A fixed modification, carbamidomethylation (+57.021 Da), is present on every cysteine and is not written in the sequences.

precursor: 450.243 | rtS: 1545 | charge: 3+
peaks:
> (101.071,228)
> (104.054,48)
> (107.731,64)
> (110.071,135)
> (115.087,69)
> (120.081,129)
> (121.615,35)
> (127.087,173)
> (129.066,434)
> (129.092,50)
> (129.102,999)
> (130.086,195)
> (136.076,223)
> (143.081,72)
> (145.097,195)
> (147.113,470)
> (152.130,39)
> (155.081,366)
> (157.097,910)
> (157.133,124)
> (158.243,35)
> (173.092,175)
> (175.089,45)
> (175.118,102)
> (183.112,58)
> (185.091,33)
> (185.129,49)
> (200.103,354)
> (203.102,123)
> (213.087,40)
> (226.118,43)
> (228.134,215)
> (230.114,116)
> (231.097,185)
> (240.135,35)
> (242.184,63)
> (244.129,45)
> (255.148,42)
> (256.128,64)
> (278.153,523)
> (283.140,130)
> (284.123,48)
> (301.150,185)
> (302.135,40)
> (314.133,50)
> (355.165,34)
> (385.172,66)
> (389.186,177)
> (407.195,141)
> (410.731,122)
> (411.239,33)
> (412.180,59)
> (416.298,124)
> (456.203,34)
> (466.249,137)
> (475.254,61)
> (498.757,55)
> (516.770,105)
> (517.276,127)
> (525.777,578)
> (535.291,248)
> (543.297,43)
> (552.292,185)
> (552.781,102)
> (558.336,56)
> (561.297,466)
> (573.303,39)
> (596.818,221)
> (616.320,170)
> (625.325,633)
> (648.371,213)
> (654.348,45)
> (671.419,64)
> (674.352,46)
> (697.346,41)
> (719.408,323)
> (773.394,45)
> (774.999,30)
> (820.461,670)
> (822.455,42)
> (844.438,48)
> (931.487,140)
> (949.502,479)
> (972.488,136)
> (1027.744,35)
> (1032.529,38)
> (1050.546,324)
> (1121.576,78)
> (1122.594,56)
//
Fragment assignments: y1 147.11, y2 278.15, y3 407.20, y4 535.29, y5 648.37, y6 719.41, y7 820.46, y7 2+ 410.73, y8 949.50, y8 2+ 475.25, y9 1050.55, y9 2+ 525.78, y10 1121.58, y10 2+ 561.30, y11 2+ 596.82, y12 2+ 625.33, b2 157.10, b3 228.13, y1-NH3 130.09, y3-H2O 389.19, y4-H2O 517.28, y8-H2O 931.49, y8-H2O 2+ 466.25, y9-H2O 1032.53, y9-H2O 2+ 516.77, y10-H2O 2+ 552.29, y10-NH3 2+ 552.78, y12-H2O 2+ 616.32, a2 129.10, int(GA-CO) 101.07, int(AA-CO) 115.09, int(GA) 129.07, int(AA) 143.08, int(AT-CO) 145.10, int(AT-H2O) 155.08, int(AL-CO) 157.13, int(AT) 173.09, int(AL) 185.13, int(GAA) 200.10, int(TE-CO) 203.10, int(TE-H2O) 213.09, int(AAT-H2O) 226.12, int(TE) 231.10, int(LK) 242.18, int(AAT) 244.13, int(ATE-H2O) 284.12, int(GAAT) 301.15, int(ATE) 302.14, immonium M 104.05
Best candidate: VGAATETALKEMK
Match confidence: 99%
Molecular formula: C57H101N15O20S; Monoisotopic mass: 1347.7068 Da; Share of listed intensity explained: 82%; Cleavages seen: 12 of 12; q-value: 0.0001; Precursor neutral mass: 1347.707 Da; Stretches of unproven order: none

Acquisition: Enzymatic digestion was performed using trypsin.